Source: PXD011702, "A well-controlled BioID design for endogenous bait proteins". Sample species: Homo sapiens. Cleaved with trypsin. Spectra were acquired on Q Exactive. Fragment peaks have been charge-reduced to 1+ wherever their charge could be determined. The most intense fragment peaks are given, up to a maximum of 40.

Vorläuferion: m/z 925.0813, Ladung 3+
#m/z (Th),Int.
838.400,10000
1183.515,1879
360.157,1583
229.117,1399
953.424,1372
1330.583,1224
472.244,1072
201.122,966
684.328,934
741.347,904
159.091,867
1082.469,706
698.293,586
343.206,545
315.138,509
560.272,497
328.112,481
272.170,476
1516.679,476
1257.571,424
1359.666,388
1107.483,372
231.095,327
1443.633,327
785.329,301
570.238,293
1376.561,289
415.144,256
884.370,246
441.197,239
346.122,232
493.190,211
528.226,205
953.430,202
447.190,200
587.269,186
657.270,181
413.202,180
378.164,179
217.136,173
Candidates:
#1 DLMLSPDDIEQWFTEDPGPDEAPR [0.99]
Mods: none
Chemical formula: C121H177N29O44S
Precursor error: -0.2 ppm
Backbone bonds with an ion: 14 of 23
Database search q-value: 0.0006
Species: Homo sapiens
Measured neutral mass: 2772.222 Da
Peak labels: 838.400 is y8, 1183.515 is y11, 360.157 is b3, 229.117 is b2, 1330.583 is y12, 472.244 is y4, 201.122 is a2, 684.328 is y6, 741.347 is y7, 159.091 is immonium W, 1082.469 is y10, 698.293 is internal-PDDIEQ, 343.206 is y3, 560.272 is b5, 328.112 is internal-PDD, 272.170 is y2, 1107.483 is y19^2+, 231.095 is internal-TE, 1443.633 is b12, 570.238 is internal-PDDIE, 415.144 is internal-SPDD, 441.197 is internal-PDDI, 346.122 is internal-TED, 493.190 is internal-FTED, 953.430 is y9, 587.269 is y5, 413.202 is internal-LSPD, 378.164 is internal-FTE